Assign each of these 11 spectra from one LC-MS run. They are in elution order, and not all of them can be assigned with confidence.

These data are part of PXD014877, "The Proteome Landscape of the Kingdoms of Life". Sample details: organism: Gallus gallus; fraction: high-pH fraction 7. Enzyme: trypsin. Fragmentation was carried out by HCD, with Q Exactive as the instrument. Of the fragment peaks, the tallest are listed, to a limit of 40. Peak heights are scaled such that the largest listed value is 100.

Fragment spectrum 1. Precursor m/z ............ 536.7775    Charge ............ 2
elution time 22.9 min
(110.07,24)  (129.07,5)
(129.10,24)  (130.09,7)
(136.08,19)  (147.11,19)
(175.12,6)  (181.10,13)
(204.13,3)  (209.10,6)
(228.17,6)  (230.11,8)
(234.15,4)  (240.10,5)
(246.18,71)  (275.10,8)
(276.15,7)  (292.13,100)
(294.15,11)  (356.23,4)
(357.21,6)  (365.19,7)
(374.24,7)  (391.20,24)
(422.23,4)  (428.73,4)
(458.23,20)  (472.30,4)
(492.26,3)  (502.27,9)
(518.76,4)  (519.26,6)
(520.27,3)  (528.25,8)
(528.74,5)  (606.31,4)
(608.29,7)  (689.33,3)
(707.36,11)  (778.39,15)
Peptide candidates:
- GVHAVGETSSK with an M+1 precursor	99%
Chemical formula: C44H74N14O17 | Calculated mass: 1070.5356 Da | Bonds covered: 7 of 10 | Taxon: Gallus gallus | Order not shown by the fragments: G1-V2, G6-E7, T8-S9
Assigned peaks:
- 147.11: y1
- 234.15: y2
- 422.23: y4
- 608.29: y6
- 707.36: y7
- 778.39: y8
- 458.23: y9++
- 294.15: b3
- 365.19: b4
- 130.09: y1-NH3
- 276.15: b3-H2O
- 129.10: a2
- 110.07: immonium H

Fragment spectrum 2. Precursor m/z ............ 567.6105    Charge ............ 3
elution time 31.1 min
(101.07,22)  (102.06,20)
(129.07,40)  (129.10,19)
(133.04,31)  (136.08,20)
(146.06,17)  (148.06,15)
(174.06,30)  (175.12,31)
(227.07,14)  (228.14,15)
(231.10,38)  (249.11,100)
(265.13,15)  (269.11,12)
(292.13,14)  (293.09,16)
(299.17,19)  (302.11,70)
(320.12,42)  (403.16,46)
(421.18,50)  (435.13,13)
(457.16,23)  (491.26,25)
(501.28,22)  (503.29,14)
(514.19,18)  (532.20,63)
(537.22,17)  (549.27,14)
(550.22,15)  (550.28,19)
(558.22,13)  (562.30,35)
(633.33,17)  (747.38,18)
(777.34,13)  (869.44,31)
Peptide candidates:
- LPK[Carbamidomethyl]GDQEENAATQSR	25%
- [Carbamidomethyl]-LPKGDQEENAATQSR	5%
- something unlisted	70%
Assigned peaks (best match):
- 175.12: y1
- 491.26: y4
- 562.30: y5
- 633.33: y6
- 747.38: y7
- 101.07: immonium Q
- 102.06: immonium E

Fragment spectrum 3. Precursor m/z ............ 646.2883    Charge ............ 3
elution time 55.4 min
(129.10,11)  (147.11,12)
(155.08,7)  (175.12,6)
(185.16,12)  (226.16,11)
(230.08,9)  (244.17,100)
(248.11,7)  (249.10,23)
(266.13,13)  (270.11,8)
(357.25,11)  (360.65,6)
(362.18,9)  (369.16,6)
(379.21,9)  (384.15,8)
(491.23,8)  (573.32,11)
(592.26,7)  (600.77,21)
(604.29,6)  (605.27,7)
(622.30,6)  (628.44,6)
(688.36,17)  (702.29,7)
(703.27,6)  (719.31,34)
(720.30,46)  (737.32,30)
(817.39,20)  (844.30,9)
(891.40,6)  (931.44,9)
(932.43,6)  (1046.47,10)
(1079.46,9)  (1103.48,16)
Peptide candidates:
- QHLENDPGN[Deamidated]NEDTDIPK	55%
- QHLENDPGNN[Deamidated]EDTDIPK	45%
Assigned peaks (best match):
- 147.11: y1
- 244.17: y2
- 357.25: y3
- 573.32: y5
- 688.36: y6
- 817.39: y7
- 931.44: y8
- 1046.47: y9
- 1103.48: y10
- 600.77: y11++
- 266.13: b2
- 379.21: b3
- 622.30: b5
- 737.32: b6
- 369.16: b6++
- 891.40: b8
- 129.10: y1-H2O
- 226.16: y2-H2O
- 592.26: y11-NH3++
- 248.11: b2-H2O
- 249.10: b2-NH3
- 362.18: b3-NH3
- 491.23: b4-NH3
- 604.29: b5-H2O
- 605.27: b5-NH3
- 719.31: b6-H2O
- 720.30: b6-NH3
- 360.65: b6-NH3++
- 155.08: PG internal
- 230.08: ND internal
- 270.11: DPG internal
- 384.15: NDPG internal

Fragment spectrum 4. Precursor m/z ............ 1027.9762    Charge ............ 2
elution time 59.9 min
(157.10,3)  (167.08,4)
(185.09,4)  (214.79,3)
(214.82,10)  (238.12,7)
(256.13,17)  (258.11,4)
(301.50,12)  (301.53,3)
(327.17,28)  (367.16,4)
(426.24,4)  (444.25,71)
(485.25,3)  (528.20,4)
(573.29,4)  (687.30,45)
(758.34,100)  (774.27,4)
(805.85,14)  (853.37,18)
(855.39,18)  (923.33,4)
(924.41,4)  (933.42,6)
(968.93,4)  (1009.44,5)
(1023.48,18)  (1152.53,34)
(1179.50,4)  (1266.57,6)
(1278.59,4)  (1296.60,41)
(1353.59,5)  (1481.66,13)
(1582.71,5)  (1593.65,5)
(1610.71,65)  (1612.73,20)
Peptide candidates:
- RAQESDAPPAEGGSQEPSAAV with an M+1 precursor	99%
Chemical formula: C83H132N26O35 | Calculated mass: 2052.9348 Da | Bonds covered: 12 of 20 | Taxon: Gallus gallus | Order not shown by the fragments: R1-E4, S5-D6, P9-A10, P17-A19
Assigned peaks:
- 444.25: y5
- 573.29: y6
- 1296.60: y14
- 485.25: b4
- 687.30: b6
- 758.34: b7
- 855.39: b8
- 1023.48: b10
- 1152.53: b11
- 1266.57: b13
- 1353.59: b14
- 1481.66: b15
- 1610.71: b16
- 805.85: b16++
- 933.42: b19++
- 968.93: b20++
- 426.24: y5-H2O
- 1278.59: y14-H2O
- 1593.65: b16-NH3
- 924.41: b19-H2O++
- 1582.71: a16
- 157.10: PS-CO internal
- 167.08: PS-H2O internal
- 185.09: PS internal
- 238.12: PSA-H2O internal
- 256.13: PSA internal
- 258.11: QE internal
- 327.17: PSAA internal

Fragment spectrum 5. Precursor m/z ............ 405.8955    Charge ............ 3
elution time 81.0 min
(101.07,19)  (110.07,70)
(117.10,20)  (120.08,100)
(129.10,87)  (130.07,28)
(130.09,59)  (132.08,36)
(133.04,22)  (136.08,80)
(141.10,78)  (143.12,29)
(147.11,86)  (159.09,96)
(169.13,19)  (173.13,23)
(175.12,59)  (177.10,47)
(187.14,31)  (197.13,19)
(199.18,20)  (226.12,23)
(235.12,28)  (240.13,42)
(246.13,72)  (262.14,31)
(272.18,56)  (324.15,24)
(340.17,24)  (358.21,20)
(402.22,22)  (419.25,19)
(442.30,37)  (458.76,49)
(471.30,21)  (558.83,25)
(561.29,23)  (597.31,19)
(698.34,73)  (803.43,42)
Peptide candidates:
- LWLGK[Carbamidomethyl]AVEDK	75%
- something unlisted	25%
Assigned peaks:
- 147.11: y1
- 262.14: y2
- 561.29: y5
- 803.43: y7
- 402.22: y7++
- 458.76: y8++
- 129.10: y1-H2O
- 130.09: y1-NH3
- 272.18: a2
- 159.09: immonium W

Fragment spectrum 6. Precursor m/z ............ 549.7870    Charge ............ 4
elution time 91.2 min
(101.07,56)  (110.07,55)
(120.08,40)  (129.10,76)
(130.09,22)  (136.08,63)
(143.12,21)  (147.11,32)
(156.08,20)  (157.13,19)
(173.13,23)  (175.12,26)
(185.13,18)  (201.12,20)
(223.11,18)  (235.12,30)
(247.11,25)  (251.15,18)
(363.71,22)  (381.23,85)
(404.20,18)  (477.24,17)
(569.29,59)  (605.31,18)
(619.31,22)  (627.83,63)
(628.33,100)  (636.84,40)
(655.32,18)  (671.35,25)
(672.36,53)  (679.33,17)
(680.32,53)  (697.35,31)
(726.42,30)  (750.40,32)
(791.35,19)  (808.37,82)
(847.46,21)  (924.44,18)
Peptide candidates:
- KGDIVDIK[Carbamidomethyl]GMGTVQQGMPHK	35%
- something unlisted	65%
Assigned peaks:
- 147.11: y1
- 381.23: y3
- 569.29: y5
- 697.35: y6
- 628.33: b6
- 636.84: b12++
- 750.40: b14++
- 129.10: y1-H2O
- 130.09: y1-NH3
- 680.32: y6-NH3
- 808.37: y7-NH3
- 627.83: b12-H2O++
- 173.13: TV-CO internal
- 201.12: TV internal
- 235.12: PH internal
- 101.07: immonium Q
- 110.07: immonium H

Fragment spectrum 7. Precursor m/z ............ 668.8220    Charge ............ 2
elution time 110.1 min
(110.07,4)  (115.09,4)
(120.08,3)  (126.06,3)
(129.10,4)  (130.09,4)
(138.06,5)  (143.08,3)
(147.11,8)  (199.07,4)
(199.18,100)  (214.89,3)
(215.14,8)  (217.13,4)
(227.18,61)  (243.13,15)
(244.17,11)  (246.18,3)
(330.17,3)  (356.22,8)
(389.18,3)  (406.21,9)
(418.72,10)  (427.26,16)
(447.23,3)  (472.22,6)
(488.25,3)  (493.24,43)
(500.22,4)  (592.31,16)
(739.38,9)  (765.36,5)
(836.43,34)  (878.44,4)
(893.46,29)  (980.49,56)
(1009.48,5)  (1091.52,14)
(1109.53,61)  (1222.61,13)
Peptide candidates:
- AAGQMIGWYDPK	85%
- something unlisted	15%
Chemical formula: C61H89N15O17S | Calculated mass: 1335.6282 Da | Bonds covered: 6 of 11 | Order not shown by the fragments: G3-Q4, G7-D10
Assigned peaks:
- 147.11: y1
- 244.17: y2
- 765.36: y6
- 878.44: y7
- 1009.48: y8
- 143.08: b2
- 129.10: y1-H2O
- 130.09: y1-NH3
- 115.09: a2

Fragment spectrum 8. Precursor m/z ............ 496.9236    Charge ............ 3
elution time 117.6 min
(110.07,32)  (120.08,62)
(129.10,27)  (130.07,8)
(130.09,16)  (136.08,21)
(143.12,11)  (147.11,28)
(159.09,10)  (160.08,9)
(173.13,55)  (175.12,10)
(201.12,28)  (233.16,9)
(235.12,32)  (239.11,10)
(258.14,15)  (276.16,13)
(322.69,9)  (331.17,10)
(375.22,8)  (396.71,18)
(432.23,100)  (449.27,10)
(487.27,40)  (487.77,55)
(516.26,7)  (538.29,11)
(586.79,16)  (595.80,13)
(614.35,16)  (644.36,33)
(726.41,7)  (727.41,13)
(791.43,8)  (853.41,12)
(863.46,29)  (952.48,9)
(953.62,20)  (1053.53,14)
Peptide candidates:
- ISPHTVWEYVEK with an M+1 precursor	99%
Chemical formula: C70H102N16O20 | Calculated mass: 1486.7456 Da | Bonds covered: 9 of 11 | Taxon: Gallus gallus | Order not shown by the fragments: I1-S2, W7-E8
Assigned peaks:
- 147.11: y1
- 276.16: y2
- 375.22: y3
- 538.29: y4
- 853.41: y6
- 952.48: y7
- 1053.53: y8
- 595.80: y9++
- 201.12: b2
- 129.10: y1-H2O
- 130.09: y1-NH3
- 258.14: y2-H2O
- 586.79: y9-H2O++
- 173.13: a2
- 110.07: immonium H
- 136.08: immonium Y
- 159.09: immonium W

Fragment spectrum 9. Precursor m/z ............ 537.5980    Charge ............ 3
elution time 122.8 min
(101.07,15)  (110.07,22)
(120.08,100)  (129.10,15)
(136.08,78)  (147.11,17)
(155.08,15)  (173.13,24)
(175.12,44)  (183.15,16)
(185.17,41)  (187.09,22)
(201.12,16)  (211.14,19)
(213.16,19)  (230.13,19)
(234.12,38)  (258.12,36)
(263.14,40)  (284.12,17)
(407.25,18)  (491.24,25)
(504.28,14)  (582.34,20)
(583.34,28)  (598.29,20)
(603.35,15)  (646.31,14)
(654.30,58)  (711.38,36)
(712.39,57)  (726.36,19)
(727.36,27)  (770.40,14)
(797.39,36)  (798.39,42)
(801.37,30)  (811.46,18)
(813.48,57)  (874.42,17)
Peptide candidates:
- VLDPAANQFYNMAR with an M+1 precursor	90%
Chemical formula: C71H108N20O21S | Calculated mass: 1608.7719 Da | Bonds covered: 5 of 13 | Taxon: Gallus gallus | Order not shown by the fragments: V1-L2, D3-Q8, N11-A13
Assigned peaks:
- 175.12: y1
- 491.24: y4
- 654.30: y5
- 801.37: y6
- 213.16: b2
- 185.17: a2
- 284.12: DPA internal
- 101.07: immonium Q
- 120.08: immonium F
- 136.08: immonium Y

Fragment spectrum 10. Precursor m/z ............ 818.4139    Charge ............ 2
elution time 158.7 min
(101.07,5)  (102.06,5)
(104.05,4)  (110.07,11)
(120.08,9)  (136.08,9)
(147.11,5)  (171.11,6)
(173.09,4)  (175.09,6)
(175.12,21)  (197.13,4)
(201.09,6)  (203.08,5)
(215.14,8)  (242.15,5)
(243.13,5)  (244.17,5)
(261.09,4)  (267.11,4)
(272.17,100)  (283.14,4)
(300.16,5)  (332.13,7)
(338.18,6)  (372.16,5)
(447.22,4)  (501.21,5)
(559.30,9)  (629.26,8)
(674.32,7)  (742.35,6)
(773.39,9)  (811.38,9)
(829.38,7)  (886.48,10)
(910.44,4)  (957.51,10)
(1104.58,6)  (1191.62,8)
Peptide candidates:
- AMELSFALVN[Deamidated]GNNVR	98%
Chemical formula: C70H114N20O23S | Calculated mass: 1634.8086 Da | Bonds covered: 10 of 14 | Order not shown by the fragments: A1-M2, G11-V14
Assigned peaks:
- 175.12: y1
- 559.30: y5
- 674.32: y6
- 773.39: y7
- 886.48: y8
- 957.51: y9
- 1104.58: y10
- 1191.62: y11
- 203.08: b2
- 332.13: b3
- 175.09: a2
- 102.06: immonium E
- 104.05: immonium M
- 120.08: immonium F

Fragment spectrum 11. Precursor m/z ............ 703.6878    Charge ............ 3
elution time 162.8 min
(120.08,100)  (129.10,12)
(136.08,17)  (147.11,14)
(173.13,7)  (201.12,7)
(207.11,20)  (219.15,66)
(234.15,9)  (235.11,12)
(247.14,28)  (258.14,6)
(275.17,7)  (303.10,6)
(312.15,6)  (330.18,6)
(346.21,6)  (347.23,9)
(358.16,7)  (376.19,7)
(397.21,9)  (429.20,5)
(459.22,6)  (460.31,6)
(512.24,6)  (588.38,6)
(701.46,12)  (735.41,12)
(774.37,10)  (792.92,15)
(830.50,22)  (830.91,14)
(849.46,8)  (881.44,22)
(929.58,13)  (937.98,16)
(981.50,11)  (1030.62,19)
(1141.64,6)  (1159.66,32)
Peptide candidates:
- FSLTLNTDH[Carbamidomethyl]GDILLDYSK	60%
- FSLTLNTDHGD[Carbamidomethyl]ILLDYSK	5%
- FSLTLNTD[Carbamidomethyl]HGDILLDYSK	5%
- something unlisted	30%
Assigned peaks (best match):
- 147.11: y1
- 234.15: y2
- 397.21: y3
- 512.24: y4
- 774.37: y13++
- 830.91: y14++
- 881.44: y15++
- 937.98: y16++
- 981.50: y17++
- 235.11: b2
- 129.10: y1-H2O
- 330.18: b3-H2O
- 207.11: a2
- 173.13: SL-CO internal
- 201.12: SL internal
- 120.08: immonium F
- 136.08: immonium Y